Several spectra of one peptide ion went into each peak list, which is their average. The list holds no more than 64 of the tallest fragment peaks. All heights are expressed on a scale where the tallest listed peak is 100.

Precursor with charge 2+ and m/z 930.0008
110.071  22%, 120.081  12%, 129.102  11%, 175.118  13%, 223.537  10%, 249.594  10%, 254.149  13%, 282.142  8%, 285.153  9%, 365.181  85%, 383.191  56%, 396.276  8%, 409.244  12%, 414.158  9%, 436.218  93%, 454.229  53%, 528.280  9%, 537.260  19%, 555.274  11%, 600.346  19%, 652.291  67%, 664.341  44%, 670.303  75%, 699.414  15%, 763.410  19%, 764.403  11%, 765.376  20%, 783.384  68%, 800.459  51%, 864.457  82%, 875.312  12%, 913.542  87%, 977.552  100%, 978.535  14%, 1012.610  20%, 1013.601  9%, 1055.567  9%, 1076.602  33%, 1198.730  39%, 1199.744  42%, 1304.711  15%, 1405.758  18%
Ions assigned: 977.55 y8, 436.22 b5-H2O, 913.54 y8-CH4SO, 365.18 b4-H2O, 864.46 y7, 670.30 b7, 783.38 b8, 652.29 b7-H2O, 383.19 b4, 454.23 b5, 800.46 y7-CH4SO, 664.34 y5, 1076.60 y9, 765.38 b8-H2O, 1012.61 y9-CH4SO, 537.26 b6-H2O, 600.35 y5-CH4SO, 763.41 y6, 1405.76 y12, 699.41 y6-CH4SO, 1304.71 y11, 254.15 a3, 175.12 y1, 555.27 b6, 764.40 y6 M+1, 1013.60 y9-CH4SO M+1, 282.14 b3
Match: E(-18.01)GITATDLVLTVTQM(+15.99)LR
Match probability: 99%
PTMs: cyclisation to pyroglutamate on E1 and oxidation on M15; Formula: C80H139N21O27S; Share of listed intensity explained: 83%; Backbone bonds with an ion: 11 of 16; Taxon: Escherichia coli; Order not fixed by the main ion series: E1-I3, T13-L16

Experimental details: organism=Escherichia coli. Ions fragmented via HCD.